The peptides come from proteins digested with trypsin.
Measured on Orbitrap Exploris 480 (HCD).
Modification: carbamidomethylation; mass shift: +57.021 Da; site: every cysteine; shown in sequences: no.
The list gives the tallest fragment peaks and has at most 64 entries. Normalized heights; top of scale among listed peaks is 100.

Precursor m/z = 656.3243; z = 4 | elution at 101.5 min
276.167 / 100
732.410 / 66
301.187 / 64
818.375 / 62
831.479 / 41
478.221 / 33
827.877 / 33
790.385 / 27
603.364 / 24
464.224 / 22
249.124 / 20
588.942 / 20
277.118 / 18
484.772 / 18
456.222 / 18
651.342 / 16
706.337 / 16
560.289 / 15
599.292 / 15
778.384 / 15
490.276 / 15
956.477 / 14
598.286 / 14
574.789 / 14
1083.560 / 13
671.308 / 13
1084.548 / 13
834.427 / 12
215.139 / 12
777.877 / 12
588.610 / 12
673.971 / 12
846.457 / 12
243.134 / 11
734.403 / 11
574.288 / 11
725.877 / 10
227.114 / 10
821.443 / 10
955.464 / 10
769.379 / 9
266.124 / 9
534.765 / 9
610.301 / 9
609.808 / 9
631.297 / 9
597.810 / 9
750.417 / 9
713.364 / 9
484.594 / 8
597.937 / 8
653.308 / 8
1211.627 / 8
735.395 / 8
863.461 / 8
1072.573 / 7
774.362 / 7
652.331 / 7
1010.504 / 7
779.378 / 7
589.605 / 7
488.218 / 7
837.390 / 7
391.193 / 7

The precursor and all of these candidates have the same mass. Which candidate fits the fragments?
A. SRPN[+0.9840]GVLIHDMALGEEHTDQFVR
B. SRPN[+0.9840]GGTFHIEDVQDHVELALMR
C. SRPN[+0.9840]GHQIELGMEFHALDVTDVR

B

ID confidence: 95%
Labelled peaks:
mz,ion
215.139,int IE-CO
227.114,b2-NH3+
243.134,int IE
249.124,int TF
277.118,b6-NH3++
456.222,b4+
478.221,b9++
484.772,y8++
490.276,y4+
534.765,b10++
597.810,y10-NH3++
597.937,b16+++
599.292,b11++
603.364,y5+
653.308,b7-H2O+
671.308,b7+
673.971,b18+++
706.337,b13++
713.364,y12++
732.410,y6+
769.379,y13-NH3++
777.877,y13++
778.384,y13++ isotope
790.385,a8+
818.375,b8+
827.877,b15++
831.479,y7+
834.427,y14++
1083.560,y9+
1211.627,y10+